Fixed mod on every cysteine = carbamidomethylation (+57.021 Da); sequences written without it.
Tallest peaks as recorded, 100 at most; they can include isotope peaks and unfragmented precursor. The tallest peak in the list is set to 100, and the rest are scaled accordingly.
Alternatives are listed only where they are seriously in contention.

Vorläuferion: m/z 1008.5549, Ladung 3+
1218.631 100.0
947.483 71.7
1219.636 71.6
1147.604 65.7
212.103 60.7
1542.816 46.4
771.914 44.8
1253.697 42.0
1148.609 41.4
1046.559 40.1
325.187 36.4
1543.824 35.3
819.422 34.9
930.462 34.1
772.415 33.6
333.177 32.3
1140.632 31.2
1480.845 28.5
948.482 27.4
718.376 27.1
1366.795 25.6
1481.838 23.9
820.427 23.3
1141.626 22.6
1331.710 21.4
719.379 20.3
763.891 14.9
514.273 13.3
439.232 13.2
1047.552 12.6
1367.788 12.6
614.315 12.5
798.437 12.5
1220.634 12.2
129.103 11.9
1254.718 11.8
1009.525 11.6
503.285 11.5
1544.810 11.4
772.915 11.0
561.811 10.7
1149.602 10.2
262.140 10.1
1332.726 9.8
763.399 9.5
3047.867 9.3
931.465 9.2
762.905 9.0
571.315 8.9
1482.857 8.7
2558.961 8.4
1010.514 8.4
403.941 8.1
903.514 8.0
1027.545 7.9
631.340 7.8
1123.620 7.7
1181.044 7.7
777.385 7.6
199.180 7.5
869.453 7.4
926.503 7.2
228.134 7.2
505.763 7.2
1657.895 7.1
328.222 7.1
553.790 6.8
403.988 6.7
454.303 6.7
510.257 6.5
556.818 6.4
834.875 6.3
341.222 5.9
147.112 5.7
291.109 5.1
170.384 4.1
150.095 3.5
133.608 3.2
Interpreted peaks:
- y(12), 1218.63
- y(9), 947.48
- y(12) isotope, 1219.64
- y(11), 1147.60
- internal-NP, 212.10
- y(15), 1542.82
- y(15)(2+), 771.91
- b(11), 1253.70
- y(11) isotope, 1148.61
- y(10), 1046.56
- internal-INP, 325.19
- y(15) isotope, 1543.82
- y(8), 819.42
- y(9)-17, 930.46
- y(15)(2+) isotope, 772.42
- y(3), 333.18
- b(10), 1140.63
- b(13), 1480.85
- y(9) isotope, 948.48
- y(7), 718.38
- b(12), 1366.80
- b(13) isotope, 1481.84
- y(8) isotope, 820.43
- b(10) isotope, 1141.63
- y(13), 1331.71
- y(7) isotope, 719.38
- b(9)(2+), 514.27
- internal-INPN, 439.23
- b(12) isotope, 1367.79
- y(6)-17, 614.32
- b(7), 798.44
- y(12) 2nd isotope, 1220.63
- y(1)-18, 129.10
- y(5), 503.29
- y(15)(2+) 2nd isotope, 772.92
- b(10)-18(2+), 561.81
- y(2), 262.14
- y(15)-17(2+), 763.40
- y(9)-17 isotope, 931.47
- y(15)-18(2+), 762.91
- b(5), 571.32
- b(9)-17, 1010.51
- b(9), 1027.55
- y(6), 631.34
- b(10)-17, 1123.62
- b(8), 926.50
- internal-NI, 228.13
- b(9)-17(2+), 505.76
- internal-TLL, 328.22
- internal-LLIN, 454.30
- internal-LIN, 341.22
- y(1), 147.11
Call: ALKEENIQTLLINPNIATVQTSQGLADK as its M+1 isotope
Match probability: 90%
PTMs: none; Share of listed intensity explained: 86%; Protein: Multifunctional protein CAD (CAD, P27708); Residues: 422-449; Organism: Homo sapiens; Neutral mass: 3022.643 Da (M+1 peak)

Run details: Organism(s): Homo sapiens. The proteins were cleaved with trypsin. The technique used to fragment the peptides was HCD.